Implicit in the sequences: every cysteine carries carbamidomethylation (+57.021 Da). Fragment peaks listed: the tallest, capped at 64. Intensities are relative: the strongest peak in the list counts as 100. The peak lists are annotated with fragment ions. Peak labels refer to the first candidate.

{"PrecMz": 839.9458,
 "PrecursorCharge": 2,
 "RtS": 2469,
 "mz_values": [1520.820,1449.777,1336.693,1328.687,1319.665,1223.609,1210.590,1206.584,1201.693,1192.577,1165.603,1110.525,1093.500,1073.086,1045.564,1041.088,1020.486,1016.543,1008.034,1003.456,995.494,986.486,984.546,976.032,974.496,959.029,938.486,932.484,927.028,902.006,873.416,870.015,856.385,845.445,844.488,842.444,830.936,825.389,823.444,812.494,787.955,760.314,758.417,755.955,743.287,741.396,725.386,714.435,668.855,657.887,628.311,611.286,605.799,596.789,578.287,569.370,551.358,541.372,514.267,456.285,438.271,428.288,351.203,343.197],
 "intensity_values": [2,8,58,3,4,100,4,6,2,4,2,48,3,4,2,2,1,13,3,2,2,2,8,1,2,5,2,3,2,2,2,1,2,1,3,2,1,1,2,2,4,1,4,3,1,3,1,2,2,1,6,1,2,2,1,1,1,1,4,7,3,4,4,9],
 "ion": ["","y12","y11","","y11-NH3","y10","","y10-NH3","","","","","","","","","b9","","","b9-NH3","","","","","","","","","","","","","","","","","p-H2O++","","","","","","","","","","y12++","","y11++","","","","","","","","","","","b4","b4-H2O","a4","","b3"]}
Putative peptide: TQLLSEYGQVLWNK
Estimated confidence: 0.90
Runners-up: nothing close
Mods: none; Formula: C77H119N19O23; Explained intensity: 54%; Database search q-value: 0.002

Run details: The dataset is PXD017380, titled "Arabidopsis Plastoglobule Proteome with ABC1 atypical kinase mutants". Species: Arabidopsis thaliana. Protein digestion was performed with trypsin. MS/MS acquired on Q Exactive.